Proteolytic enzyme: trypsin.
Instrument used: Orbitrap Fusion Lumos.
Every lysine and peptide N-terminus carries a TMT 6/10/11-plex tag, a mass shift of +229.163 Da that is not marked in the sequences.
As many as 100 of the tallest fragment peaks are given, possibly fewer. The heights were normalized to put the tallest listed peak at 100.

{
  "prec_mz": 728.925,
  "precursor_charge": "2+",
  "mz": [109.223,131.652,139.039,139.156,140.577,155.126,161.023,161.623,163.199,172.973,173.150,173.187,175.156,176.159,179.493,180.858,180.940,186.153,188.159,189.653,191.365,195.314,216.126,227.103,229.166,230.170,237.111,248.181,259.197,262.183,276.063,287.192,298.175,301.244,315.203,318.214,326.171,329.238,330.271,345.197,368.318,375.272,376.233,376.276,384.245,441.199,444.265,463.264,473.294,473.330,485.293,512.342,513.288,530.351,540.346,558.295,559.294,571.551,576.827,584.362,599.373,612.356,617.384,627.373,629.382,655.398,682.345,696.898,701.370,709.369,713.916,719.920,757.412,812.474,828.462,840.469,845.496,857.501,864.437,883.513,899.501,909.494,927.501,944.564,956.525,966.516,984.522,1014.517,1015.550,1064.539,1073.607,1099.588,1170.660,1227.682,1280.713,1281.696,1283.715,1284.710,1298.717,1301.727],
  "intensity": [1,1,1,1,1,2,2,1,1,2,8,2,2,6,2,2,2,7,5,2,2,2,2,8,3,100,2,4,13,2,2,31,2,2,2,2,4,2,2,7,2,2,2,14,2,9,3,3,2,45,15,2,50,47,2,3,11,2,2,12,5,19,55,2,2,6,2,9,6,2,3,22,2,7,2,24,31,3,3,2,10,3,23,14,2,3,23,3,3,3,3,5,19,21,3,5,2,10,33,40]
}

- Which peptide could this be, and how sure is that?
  {"GPEVDISGPK": "99%"}

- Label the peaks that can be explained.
  376.276 = y1+ | 473.330 = y2+ | 530.351 = y3+ | 617.384 = y4+ | 845.496 = y6+ | 944.564 = y7+ | 1073.607 = y8+ | 1170.660 = y9+ | 287.192 = b1+ | 384.245 = b2+ | 513.288 = b3+ | 612.356 = b4+ | 840.469 = b6+ | 927.501 = b7+ | 984.522 = b8+ | 512.342 = y3-H2O+ | 599.373 = y4-H2O+ | 828.462 = y6-NH3+ | 576.827 = y9-H2O++ | 709.369 = b5-H2O+ | 909.494 = b7-H2O+ | 966.516 = b8-H2O+ | 259.197 = a1+ | 485.293 = a3+ | 584.362 = a4+ | 812.474 = a6+ | 899.501 = a7+ | 956.525 = a8+ | 719.920 = p-H2O++ | 227.103 = PE internal | 326.171 = PEV internal | 441.199 = PEVD internal | 230.170 = tag ion

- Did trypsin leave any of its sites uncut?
  No.

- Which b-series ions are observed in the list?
  b1, b2, b3, b4, b6, b7 and b8.

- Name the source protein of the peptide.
  AHNAK nucleoprotein (AHNAK, A0A8C0MJ24), residues 3453 to 3462.